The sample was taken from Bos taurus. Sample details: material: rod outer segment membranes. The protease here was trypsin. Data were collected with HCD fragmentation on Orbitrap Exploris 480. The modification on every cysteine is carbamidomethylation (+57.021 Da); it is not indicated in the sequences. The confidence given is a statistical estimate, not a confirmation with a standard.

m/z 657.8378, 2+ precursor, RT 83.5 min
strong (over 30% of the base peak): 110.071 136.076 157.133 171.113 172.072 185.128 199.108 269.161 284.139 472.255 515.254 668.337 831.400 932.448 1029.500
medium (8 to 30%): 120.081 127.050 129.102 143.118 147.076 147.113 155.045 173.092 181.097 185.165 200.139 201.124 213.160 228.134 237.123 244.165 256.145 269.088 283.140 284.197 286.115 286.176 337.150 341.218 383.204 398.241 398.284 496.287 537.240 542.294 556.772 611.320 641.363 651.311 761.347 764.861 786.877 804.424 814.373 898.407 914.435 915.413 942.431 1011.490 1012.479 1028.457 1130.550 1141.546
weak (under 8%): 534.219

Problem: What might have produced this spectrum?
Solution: LATPTYGDLNHL 99%

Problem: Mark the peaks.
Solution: 269.161 y2; 383.204 y3; 496.287 y4; 611.320 y5; 668.337 y6; 831.400 y7; 932.448 y8; 1029.500 y9; 515.254 y9²⁺; 1130.550 y10; 185.128 b2; 286.176 b3; 651.311 y6-NH3; 814.373 y7-NH3; 914.435 y8-H2O; 915.413 y8-NH3; 1011.490 y9-H2O; 1012.479 y9-NH3; 556.772 y10-H2O²⁺; 157.133 a2; 171.113 internal TP-CO; 173.092 internal AT; 181.097 internal TP-H2O; 199.108 internal TP; 200.139 internal LN-CO; 228.134 internal LN; 534.219 internal PTYGD; 110.071 H immonium; 136.076 Y immonium